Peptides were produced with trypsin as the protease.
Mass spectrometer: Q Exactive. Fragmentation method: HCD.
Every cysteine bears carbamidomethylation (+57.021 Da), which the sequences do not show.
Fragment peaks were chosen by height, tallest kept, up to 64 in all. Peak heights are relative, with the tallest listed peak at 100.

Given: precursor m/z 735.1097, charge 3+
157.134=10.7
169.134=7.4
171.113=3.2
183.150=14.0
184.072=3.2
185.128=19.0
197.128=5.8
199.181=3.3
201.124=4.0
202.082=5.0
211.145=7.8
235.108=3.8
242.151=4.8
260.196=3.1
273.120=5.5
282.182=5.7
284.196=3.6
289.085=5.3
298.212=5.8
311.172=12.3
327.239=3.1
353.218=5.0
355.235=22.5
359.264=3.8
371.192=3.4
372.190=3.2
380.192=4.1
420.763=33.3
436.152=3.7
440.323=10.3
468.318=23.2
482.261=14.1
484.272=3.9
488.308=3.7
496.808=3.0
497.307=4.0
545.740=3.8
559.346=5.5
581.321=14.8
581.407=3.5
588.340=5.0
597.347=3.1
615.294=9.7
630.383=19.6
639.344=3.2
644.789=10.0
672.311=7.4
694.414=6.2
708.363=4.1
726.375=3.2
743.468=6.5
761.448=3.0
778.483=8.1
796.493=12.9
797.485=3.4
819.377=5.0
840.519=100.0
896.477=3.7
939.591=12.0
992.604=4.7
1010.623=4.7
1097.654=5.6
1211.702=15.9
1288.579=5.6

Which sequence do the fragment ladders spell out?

At charge 3+, a precursor m/z of 735.1097 gives a neutral mass of 2202.307 Da.

y series, read from the C-terminus, beginning at water plus a proton (19.018):
y2 260.196: +241.178 = maybe K + L/I; order not shown
y3 359.264: +99.068 = V
y4 488.308: +129.044 = E
y5 559.346: +71.038 = A
y6 630.383: +71.037 = A
y7 743.468: +113.085 = L/I
y8 840.519: +97.051 = P
y9 939.591: +99.072 = V
y10 1010.623: +71.032 = A
y11 1097.654: +87.031 = S
y12 1211.702: +114.048 = N
Beyond the last y ion, up to the whole peptide (MH+): 991.61 = a gap (residues unknown)

For the b series, read from the N-terminus and start from a proton (1.007):
b2 185.128: +184.121 = maybe A + L/I; order not shown
b3 298.212: +113.084 = L/I
b4 355.235: +57.023 = G
b5 468.318: +113.083 = L/I
b6 581.407: +113.089 = L/I
b8 796.493: +215.086 = maybe N + T, or Q + S; order not shown
b10 992.604: +196.111 = maybe P + V; order not shown

Sequence with mass gaps: <gap 184.121>LGLL<gap 215.086><gap 196.111>NSAVPLAAEV<gap 241.178>. I and L are not distinguished.

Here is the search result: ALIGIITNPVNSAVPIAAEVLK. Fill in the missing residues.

Gap 184.121 -> AL (184.121)
Gap 215.086 -> TN (215.091)
Gap 196.111 -> PV (196.121)
Gap 241.178 -> LK (241.179)
The whole peptide comes to 2202.299 Da, against 2202.307 measured.

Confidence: 99%
Fragment ions:
mz,ion
260.196,y2
359.264,y3
488.308,y4
559.346,y5
630.383,y6
743.468,y7
840.519,y8
420.763,y8++
939.591,y9
1010.623,y10
1097.654,y11
1211.702,y12
185.128,b2
298.212,b3
355.235,b4
468.318,b5
581.407,b6
796.493,b8
992.604,b10
496.808,y10-H2O++
497.307,y10-NH3++
597.347,y12-H2O++
778.483,b8-H2O
157.134,a2
327.239,a4
440.323,a5
169.134,internal PV-CO
171.113,internal IG
183.150,internal PI-CO
184.072,internal NS-H2O
197.128,internal PV
202.082,internal NS
211.145,internal PI
273.120,internal NSA
282.182,internal PIA
284.196,internal LIG
311.172,internal NPV
353.218,internal PIAA
371.192,internal AAEV
372.190,internal VNSA
482.261,internal PIAAE